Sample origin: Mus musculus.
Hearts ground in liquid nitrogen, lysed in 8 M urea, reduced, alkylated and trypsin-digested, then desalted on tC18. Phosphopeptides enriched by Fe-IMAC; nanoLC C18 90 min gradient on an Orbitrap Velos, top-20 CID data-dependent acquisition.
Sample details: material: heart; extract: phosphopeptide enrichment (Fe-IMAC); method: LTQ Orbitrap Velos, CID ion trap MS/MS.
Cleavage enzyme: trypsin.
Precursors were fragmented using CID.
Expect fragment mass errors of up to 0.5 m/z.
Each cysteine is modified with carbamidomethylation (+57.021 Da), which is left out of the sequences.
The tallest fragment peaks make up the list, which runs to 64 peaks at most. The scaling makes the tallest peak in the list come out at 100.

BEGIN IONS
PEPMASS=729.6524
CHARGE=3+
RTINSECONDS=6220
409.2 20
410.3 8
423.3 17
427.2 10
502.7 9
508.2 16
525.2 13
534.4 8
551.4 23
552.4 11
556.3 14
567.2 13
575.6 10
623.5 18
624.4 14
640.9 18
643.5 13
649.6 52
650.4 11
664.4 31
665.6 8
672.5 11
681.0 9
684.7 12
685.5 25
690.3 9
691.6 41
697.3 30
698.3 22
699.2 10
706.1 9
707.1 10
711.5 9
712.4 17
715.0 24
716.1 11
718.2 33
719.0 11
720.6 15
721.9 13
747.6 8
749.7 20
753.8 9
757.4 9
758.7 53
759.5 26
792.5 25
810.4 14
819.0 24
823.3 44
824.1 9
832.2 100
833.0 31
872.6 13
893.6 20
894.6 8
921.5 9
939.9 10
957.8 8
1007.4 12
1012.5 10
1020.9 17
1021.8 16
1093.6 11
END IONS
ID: GSS[Phospho]NVFSMFEQTQIQEFK
Confidence: low
Close rivals: GS[Phospho]SNVFSMFEQTQIQEFK (low)
The fragments leave the site open.
Matched peaks for the leading candidate: {"y3": 423.3, "y4": 551.4, "y5": 664.4, "y6": 792.5, "y7": 893.6, "y10++": 649.6, "y11++": 715.0, "y12++": 758.7, "y13++": 832.2, "b5": 525.2, "b14++": 819.0, "b17++": 1020.9, "y4-NH3": 534.4, "b4-NH3": 409.2, "b5-NH3": 508.2, "prec-H3PO4+++": 697.3, "y4 isotope": 552.4, "y5 isotope": 665.6, "y7 isotope": 894.6}